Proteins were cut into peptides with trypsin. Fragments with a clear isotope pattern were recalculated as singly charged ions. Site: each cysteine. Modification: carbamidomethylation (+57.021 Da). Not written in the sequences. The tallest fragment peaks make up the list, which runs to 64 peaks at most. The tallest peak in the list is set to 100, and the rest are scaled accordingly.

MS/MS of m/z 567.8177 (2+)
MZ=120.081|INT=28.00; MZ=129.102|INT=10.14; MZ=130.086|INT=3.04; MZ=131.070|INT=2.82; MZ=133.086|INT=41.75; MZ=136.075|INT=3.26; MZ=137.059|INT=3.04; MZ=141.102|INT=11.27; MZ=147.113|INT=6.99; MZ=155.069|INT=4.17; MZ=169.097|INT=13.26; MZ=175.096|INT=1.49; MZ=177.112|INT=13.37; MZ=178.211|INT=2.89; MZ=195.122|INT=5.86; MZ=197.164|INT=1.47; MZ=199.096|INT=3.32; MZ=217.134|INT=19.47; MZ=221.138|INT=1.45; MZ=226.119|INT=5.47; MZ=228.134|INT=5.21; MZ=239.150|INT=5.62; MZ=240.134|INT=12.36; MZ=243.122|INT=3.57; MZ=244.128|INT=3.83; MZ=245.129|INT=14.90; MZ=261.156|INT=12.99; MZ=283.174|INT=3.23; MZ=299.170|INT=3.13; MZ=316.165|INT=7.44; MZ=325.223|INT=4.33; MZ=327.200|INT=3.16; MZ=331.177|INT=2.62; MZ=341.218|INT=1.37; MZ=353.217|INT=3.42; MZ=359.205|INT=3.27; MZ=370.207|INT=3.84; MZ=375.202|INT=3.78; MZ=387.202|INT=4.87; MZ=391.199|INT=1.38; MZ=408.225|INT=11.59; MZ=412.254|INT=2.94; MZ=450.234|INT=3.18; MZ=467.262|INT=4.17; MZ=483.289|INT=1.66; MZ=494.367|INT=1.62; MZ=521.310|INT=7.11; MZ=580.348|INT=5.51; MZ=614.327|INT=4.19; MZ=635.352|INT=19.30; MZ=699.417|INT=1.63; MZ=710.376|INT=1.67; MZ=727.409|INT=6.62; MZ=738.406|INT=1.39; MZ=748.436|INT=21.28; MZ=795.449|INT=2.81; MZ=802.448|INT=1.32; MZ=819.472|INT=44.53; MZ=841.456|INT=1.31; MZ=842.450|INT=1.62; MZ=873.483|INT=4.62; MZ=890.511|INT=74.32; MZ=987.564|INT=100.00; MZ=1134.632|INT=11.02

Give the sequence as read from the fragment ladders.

The precursor ion (m/z 567.8177, charge 2+) has a neutral mass of 1133.621 Da.

From a start of water plus a proton (19.018), the y ions read from the C-terminal end:
y1 147.113: +128.095 = K
y2 261.156: +114.043 = N
y3 408.225: +147.069 = F
y4 521.310: +113.085 = L/I
y5 635.352: +114.042 = N
y6 748.436: +113.084 = L/I
y7 819.472: +71.036 = A
y8 890.511: +71.039 = A
y9 987.564: +97.053 = P
Beyond the last y ion, up to the whole peptide (MH+): 147.06 = F

b ladder (N-terminus first), start = proton (1.007):
b2 245.129: +244.122 = a gap consistent with F + P, or L/I + M
b3 316.165: +71.036 = A
b4 387.202: +71.037 = A
b6 614.327: +227.125 = a gap consistent with A + R, or L/I + N, or Q + V
b7 727.409: +113.082 = L/I
Remainder from the last b ion to MH+ minus water: 389.21 = a gap of unknown composition

Spectrum assigned to FPAAINLFNK (calc. 1133.623 Da). These steps cannot tell L from I.

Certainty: 99%
Annotation: 120.08 Imm-F, 129.10 y1-H2O, 130.09 y1-NH3, 141.10 internal-PA-CO, 147.11 y1, 169.10 internal-PA, 217.13 a2, 228.13 internal-IN, 240.13 internal-PAA, 244.13 y2-NH3, 245.13 b2, 261.16 y2, 299.17 internal-AIN, 316.17 b3, 341.22 internal-INL, 353.22 internal-PAAI, 359.21 a4, 370.21 internal-AAIN, 375.20 internal-NLF, 387.20 b4, 391.20 y3-NH3, 408.23 y3, 412.25 internal-AINL, 467.26 internal-PAAIN, 521.31 y4, 580.35 internal-PAAINL, 614.33 b6, 635.35 y5, 699.42 a7, 727.41 b7, 748.44 y6, 802.45 y7-NH3, 819.47 y7, 873.48 y8-NH3, 890.51 y8, 987.56 y9, 1134.63 p